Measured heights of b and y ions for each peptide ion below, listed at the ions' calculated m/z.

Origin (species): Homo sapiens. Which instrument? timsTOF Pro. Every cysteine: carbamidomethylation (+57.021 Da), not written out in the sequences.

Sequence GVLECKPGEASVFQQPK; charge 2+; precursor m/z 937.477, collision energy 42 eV
244.166 100 "y2"
270.181 80 "b3"
399.224 44 "b4"
500.283 42 "y4"
559.254 42 "b5"
647.351 59 "y5"
687.349 71 "b6"
784.402 32 "b7"
833.452 38 "y7"
904.489 38 "y8"
970.466 61 "b9"
1033.531 10 "y9"
1090.553 22 "y10"
1187.605 21 "y11"
1227.604 20 "b12"
1315.700 39 "y12"

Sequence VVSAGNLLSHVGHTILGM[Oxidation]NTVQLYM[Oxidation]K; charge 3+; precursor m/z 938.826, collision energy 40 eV
294.148 100 "y2"
357.213 39 "b4"
414.235 42 "b5"
457.212 29 "y3"
528.278 46 "b6"
641.362 17 "b7"
686.870 38 "b14^2"
698.354 30 "y5"
743.412 49 "b15^2"
797.423 54 "y6"
799.954 35 "b16^2"
959.004 43 "b19^2"
1201.122 35 "y21^2"
1216.570 49 "y10"
1308.667 19 "y24^2"
1358.201 40 "y25^2"

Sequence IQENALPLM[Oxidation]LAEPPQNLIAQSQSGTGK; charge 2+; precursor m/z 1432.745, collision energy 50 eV
362.203 31 "y4"
449.235 100 "y5"
556.273 66 "b5"
669.357 76 "b6"
792.385 64 "y8"
863.422 86 "y9"
976.506 13 "y10"
1203.633 61 "y12"
1525.797 89 "y15"

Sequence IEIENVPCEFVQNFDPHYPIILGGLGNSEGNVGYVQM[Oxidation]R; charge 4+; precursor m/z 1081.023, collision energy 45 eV
450.213 49 "y3"
485.261 65 "b4"
520.253 15 "y9^2"
549.281 32 "y4"
599.304 60 "b5"
685.312 61 "y12^2"
698.372 59 "b6"
712.345 100 "y5"
769.366 96 "y6"
770.365 33 "y14^2"
1039.499 26 "y9"
1334.659 28 "b22^2"
1448.223 71 "b25^2"

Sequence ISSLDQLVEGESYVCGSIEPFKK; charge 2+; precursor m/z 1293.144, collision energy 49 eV
288.155 100 "b3"
516.266 72 "b5"
519.329 51 "y4"
648.372 42 "y5"
757.409 56 "b7"
856.477 55 "b8"
985.520 28 "b9"
1164.608 69 "y10"

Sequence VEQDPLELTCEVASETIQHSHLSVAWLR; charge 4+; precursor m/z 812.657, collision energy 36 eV
229.118 100 "b2"
357.177 26 "b3"
472.204 74 "b4"
474.282 65 "y3"
491.285 58 "y8^2"
545.319 44 "y4"
569.257 74 "b5"
603.331 62 "y10^2"
644.388 78 "y5"
667.360 47 "y11^2"
682.341 76 "b6"
723.902 55 "y12^2"
731.420 14 "y6"
774.426 32 "y13^2"
811.383 54 "b7"
838.947 57 "y14^2"
844.504 48 "y7"
882.463 82 "y15^2"
917.982 94 "y16^2"
924.467 55 "b8"
967.516 82 "y17^2"
1032.037 52 "y18^2"
1068.595 58 "y9"
1112.052 63 "y19^2"
1162.576 75 "y20^2"
1185.546 44 "b10"
1205.654 60 "y10"
1219.118 11 "y21^2"
1314.588 43 "b11"
1340.182 30 "y23^2"
1388.708 23 "y24^2"

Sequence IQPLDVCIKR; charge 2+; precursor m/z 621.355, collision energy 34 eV
242.150 66 "b2"
303.214 32 "y2"
339.203 21 "b3"
416.298 30 "y3"
452.287 39 "b4"
576.329 36 "y4"
675.397 49 "y5"
790.424 75 "y6"
903.508 58 "y7"
1000.561 100 "y8"
1128.619 17 "y9"